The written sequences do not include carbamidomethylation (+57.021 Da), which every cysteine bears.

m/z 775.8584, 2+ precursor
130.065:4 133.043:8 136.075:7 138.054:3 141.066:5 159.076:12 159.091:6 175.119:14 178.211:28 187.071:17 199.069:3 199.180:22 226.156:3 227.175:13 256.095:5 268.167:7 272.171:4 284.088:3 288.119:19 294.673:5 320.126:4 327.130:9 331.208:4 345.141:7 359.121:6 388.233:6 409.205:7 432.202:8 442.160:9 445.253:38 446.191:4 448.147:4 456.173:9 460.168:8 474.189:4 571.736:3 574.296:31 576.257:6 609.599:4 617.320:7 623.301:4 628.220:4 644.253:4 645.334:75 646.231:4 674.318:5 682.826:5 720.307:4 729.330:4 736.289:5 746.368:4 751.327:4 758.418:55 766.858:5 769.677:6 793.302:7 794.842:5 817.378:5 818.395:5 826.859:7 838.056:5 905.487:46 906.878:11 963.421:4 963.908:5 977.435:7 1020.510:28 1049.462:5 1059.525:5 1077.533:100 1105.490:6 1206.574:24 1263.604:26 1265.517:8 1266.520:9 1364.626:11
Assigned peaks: 175.119 (y1) | 331.208 (y3) | 388.233 (y4) | 445.253 (y5) | 574.296 (y6) | 645.334 (y7) | 758.418 (y8) | 905.487 (y9) | 1020.510 (y10) | 1077.533 (y11) | 1206.574 (y12) | 1263.604 (y13) | 682.826 (y14(2+)) | 187.071 (b2) | 288.119 (b3) | 345.141 (b4) | 474.189 (b5) | 646.231 (b7) | 793.302 (b8) | 1059.525 (y11-H2O) | 623.301 (y13-H2O(2+)) | 674.318 (y14-NH3(2+)) | 327.130 (b4-H2O) | 456.173 (b5-H2O) | 628.220 (b7-H2O) | 159.076 (a2) | 446.191 (a5) | 766.858 (p-H2O(2+)) | 320.126 (internal GDF) | 359.121 (internal GEGD)
Sequences that fit:
1. ADTGEGDFLAEGGGVR (confidence 0.99)
Calculated mass: 1549.7009 Da; Explained intensity: 65%; Bond coverage: 13 of 15; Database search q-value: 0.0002; Protein: Fibrinogen alpha chain (FGA, P68110); Location: 1-16; Organism: Macaca mulatta; Observed mass: 1549.702 Da

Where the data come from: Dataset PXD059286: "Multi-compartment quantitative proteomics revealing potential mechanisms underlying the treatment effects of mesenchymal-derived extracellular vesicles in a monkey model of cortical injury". The biological source of the sample is Macaca mulatta. Sample details: material: depleted plasma; health: cortical injury of primary motor cortex; time: 14 days after injury (before second infusion). Peptides were generated by digestion with trypsin. These are HCD spectra acquired on Orbitrap Fusion Lumos.